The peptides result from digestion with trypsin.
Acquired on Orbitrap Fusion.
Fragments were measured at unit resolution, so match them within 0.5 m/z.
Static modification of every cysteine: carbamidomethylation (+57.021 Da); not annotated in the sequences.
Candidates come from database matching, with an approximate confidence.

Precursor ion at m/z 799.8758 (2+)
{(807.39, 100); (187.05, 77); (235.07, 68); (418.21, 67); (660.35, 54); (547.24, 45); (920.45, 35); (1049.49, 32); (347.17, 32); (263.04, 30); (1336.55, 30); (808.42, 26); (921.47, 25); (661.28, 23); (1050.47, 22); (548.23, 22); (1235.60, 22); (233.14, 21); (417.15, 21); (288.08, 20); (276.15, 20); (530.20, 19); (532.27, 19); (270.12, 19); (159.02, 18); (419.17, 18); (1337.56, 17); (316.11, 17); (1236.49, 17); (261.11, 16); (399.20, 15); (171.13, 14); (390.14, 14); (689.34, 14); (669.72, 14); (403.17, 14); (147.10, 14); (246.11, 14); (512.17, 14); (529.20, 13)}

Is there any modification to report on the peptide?
None to report.

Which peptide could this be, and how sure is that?
* MMTGEEIFLEAAEK 0.99

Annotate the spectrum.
[(147.10, "y1"), (235.07, "a2"), (263.04, "b2"), (276.15, "y2"), (347.17, "y3"), (403.17, "b4-H2O"), (418.21, "y4"), (419.17, "y4+i"), (529.20, "y5-H2O"), (530.20, "y5-NH3"), (532.27, "b5-H2O"), (547.24, "y5"), (548.23, "y5+i"), (660.35, "y6"), (807.39, "y7"), (808.42, "y7+i"), (920.45, "y8"), (921.47, "y8+i"), (1049.49, "y9"), (1050.47, "y9+i"), (1235.60, "y11"), (1236.49, "y11+i"), (1336.55, "y12"), (1337.56, "y12+i")]

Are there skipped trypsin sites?
Zero.